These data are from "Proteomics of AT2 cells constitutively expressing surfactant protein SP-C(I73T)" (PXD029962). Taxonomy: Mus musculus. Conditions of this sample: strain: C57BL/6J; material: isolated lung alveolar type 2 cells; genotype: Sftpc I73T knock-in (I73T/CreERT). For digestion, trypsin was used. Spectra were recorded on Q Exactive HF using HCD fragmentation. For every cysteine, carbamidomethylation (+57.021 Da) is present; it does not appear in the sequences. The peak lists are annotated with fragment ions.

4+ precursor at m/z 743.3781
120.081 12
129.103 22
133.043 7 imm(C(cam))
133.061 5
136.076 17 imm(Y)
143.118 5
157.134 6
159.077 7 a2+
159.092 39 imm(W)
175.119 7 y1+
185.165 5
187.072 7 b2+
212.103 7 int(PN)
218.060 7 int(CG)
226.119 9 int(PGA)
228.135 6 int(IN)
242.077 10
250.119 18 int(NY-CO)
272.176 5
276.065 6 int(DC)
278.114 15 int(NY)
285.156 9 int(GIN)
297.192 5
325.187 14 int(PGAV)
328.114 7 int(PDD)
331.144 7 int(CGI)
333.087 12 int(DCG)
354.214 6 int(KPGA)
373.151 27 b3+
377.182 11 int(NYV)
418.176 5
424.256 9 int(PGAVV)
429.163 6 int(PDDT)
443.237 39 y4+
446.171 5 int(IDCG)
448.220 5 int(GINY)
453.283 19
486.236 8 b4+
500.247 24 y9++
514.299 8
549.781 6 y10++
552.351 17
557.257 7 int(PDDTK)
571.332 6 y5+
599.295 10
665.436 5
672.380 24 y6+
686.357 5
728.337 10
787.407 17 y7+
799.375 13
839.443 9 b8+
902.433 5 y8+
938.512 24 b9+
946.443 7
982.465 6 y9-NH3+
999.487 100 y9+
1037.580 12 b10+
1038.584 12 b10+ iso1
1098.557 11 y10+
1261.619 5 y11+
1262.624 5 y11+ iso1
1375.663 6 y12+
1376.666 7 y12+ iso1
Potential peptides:
- GEWIKPGAVVIDCGINYVPDDTKPNGR (99%)
Modifications: only the fixed ones; Elemental formula: C131H204N36O41S; Monoisotopic mass: 2969.4705 Da; Intensity explained: 78%